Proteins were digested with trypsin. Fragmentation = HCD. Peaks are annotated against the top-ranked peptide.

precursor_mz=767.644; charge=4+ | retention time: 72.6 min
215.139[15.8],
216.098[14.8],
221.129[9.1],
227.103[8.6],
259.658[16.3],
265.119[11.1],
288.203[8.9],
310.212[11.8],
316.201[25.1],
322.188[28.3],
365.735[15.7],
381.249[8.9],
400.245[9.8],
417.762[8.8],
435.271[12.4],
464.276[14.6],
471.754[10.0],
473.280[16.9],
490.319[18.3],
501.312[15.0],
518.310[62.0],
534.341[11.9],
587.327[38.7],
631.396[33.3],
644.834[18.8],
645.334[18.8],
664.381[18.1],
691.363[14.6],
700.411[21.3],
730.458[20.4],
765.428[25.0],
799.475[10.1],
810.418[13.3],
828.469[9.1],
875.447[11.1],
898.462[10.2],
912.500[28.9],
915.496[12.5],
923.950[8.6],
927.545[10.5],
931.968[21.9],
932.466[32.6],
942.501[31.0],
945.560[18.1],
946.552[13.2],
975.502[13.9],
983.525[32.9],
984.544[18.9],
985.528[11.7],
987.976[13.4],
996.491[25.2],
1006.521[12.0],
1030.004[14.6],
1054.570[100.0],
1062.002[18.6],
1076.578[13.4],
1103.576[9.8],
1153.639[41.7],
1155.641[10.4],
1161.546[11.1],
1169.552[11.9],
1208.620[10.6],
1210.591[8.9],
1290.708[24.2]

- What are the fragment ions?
  216.098 int(SQ), 259.658 b5++, 265.119 int(TY), 288.203 y2, 310.212 b3, 316.201 b6++, 322.188 int(LAH), 365.735 b7++, 381.249 b4, 400.245 b8-H2O++, 435.271 int(LAHI), 464.276 b9-H2O++, 473.280 b9++, 501.312 y4, 518.310 b5, 631.396 b6, 664.381 y5, 730.458 b7, 765.428 y6, 799.475 b8-H2O, 810.418 y14++, 912.500 y7, 927.545 b9-H2O, 931.968 y16++, 932.466 y16++ M+1, 945.560 b9, 983.525 y8, 987.976 y17-NH3++, 996.491 y17++, 1054.570 y9, 1062.002 y18++, 1076.578 b10, 1153.639 y10, 1169.552 y20++, 1210.591 y21-NH3++, 1290.708 y11

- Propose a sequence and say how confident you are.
  PVLAHIVSQMENESNQHVAAFTYNVLR
Confidence: near certain
Alternative assignments: n/a

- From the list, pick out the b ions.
  b3, b4, b5, b6, b7, b9 and b10.

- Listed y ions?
  y2, y4, y5, y6, y7, y8, y9, y10, y11, y14, y16, y17, y18 and y20.

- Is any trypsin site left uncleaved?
  Missed sites: 0.

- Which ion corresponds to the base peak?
  That peak, m/z 1054.570, is y9: the last 9 residues (AAFTYNVLR), charge 1+.